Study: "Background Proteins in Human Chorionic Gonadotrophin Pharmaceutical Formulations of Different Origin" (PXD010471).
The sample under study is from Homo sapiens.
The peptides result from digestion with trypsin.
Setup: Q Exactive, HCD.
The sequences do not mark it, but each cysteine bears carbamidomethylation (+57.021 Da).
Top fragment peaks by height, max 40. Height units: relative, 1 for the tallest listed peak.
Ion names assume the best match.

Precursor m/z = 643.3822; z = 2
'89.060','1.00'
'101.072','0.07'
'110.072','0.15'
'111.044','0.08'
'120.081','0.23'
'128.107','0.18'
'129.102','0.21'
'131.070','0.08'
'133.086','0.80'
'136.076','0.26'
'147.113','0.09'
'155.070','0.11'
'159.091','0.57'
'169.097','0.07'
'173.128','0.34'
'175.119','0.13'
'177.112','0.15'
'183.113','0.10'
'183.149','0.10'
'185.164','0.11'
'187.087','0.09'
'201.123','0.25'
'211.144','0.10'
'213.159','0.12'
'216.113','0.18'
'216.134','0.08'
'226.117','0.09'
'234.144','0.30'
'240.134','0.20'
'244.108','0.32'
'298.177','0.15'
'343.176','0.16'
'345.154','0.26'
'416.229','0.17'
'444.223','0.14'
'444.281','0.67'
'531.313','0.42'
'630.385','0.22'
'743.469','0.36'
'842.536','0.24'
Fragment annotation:
- 147.113: y1 +K
- 234.144: y2 +S
- 444.281: y4 +PL
- 531.313: y5 +S
- 630.385: y6 +V
- 743.469: y7 +L
- 842.536: y8 +V
- 201.123: b2 +VT
- 444.223: b4 +GW
- 129.102: y1-H2O
- 216.134: y2-H2O
- 183.113: b2-H2O
- 240.134: b3-H2O
- 173.128: a2
- 416.229: a4
- 183.149: internal-PL-CO
- 185.164: internal-VL-CO
- 211.144: internal-PL
- 213.159: internal-VL
- 216.113: internal-GW-CO
- 244.108: internal-GW
- 298.177: internal-SPL
- 343.176: internal-GWV
- 345.154: internal-TGW
- 159.091: immonium W
Sequence: VTGWVLVSPLSK
Confidence in the match: 99%
Modified residues: none | Species: Homo sapiens | Peptide ends: one end was not made by the enzyme